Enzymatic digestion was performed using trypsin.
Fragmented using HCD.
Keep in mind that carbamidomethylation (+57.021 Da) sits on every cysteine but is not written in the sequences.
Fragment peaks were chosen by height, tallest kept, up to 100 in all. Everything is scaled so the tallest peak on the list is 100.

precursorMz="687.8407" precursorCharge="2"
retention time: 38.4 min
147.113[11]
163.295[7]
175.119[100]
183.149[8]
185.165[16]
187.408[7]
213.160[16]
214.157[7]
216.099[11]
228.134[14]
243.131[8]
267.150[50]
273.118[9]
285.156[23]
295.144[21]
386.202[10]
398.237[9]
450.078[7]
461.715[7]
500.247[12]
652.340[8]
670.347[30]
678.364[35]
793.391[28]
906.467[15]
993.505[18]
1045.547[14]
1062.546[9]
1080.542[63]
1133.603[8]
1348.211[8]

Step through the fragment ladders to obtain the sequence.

The neutral mass of the precursor (m/z 687.8407, 2+) is 1373.667 Da.

Starting from water plus a proton (19.018), the y series reads from the C-terminus:
y1 175.119: +156.101 = R
y ion 678.364: +503.245 = a gap that this step does not resolve
y ion 793.391: +115.027 = D
y ion 906.467: +113.076 = L/I
y ion 993.505: +87.038 = S
y ion 1080.542: +87.037 = S
Step from the final y ion to the whole peptide (MH+): 294.13 = perhaps F + F

So far the sequence reads <gap 294.13>SSLD<gap 503.245>R, with masses in place of the unread parts. L stands for leucine or isoleucine, which have the same mass.

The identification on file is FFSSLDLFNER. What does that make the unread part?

Gap 294.13 -> FF (294.137)
Gap 503.245 -> LFNE (503.238)
Its calculated mass is 1373.662 Da, and the precursor gives 1373.667.

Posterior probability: 99%
Ions assigned: y1 (175.119), a2 (267.150), b2 (295.144), y5 (678.364), y6 (793.391), y7 (906.467), y8 (993.505), y9-H2O (1062.546), y9 (1080.542)